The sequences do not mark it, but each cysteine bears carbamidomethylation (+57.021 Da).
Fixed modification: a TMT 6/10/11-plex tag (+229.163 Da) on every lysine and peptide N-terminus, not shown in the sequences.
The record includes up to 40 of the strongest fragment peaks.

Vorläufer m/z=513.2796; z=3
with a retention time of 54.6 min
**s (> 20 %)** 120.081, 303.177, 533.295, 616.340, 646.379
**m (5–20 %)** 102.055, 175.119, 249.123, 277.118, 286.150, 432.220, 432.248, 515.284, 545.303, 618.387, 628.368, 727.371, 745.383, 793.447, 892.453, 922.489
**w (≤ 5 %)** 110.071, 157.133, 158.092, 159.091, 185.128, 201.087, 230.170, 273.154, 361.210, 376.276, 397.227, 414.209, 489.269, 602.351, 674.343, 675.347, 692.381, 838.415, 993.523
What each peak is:
  102.055 Imm-E
  120.081 Imm-F
  157.133 int AL-CO
  158.092 y1-NH3
  175.119 y1
  185.128 int AL
  201.087 int EA
  230.170 cleaved tag
  249.123 int FE-CO
  273.154 y4++
  277.118 int FE
  286.150 y2-NH3
  303.177 y2
  361.210 b1
  414.209 y3-H2O
  432.220 y3
  432.248 b2
  515.284 b3-H2O
  533.295 b3
  545.303 y4
  616.340 y5
  618.387 a4
  628.368 b4-H2O
  646.379 b4
  727.371 y6-H2O
  745.383 y6
  793.447 b5
  892.453 y7
  922.489 b6
  993.523 b7
Leading candidate: MATLFEALEQR 99%
Monoisotopic mass: 1536.8173 Da | Mass error: -0.2 ppm | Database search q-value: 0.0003

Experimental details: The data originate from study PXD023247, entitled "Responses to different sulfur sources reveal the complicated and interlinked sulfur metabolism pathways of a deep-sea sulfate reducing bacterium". Species sampled: Oceanidesulfovibrio marinus. Conditions of this sample: run type: fraction series; strain: CS1; material: cells. enzyme=trypsin. Instrument: Q Exactive Plus, HCD.